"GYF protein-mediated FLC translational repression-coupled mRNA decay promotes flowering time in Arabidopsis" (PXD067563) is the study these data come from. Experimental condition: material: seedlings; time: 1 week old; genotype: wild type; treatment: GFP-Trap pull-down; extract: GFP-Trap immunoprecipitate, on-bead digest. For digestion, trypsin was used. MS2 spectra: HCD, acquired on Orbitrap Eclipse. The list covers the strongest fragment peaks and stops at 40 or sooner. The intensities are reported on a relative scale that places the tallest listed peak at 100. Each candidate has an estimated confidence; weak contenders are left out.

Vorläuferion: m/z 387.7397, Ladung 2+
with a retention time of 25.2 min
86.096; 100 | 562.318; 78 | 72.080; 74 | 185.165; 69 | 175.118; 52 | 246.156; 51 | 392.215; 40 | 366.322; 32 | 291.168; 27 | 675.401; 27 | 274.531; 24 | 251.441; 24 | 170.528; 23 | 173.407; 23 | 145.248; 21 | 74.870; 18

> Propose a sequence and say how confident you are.
#1 VLGITGSK, firm

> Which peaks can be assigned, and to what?
72.080 V immonium | 86.096 L/I immonium | 185.165 a2 | 291.168 y3 | 392.215 y4 | 562.318 y6 | 675.401 y7

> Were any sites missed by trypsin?
It has none.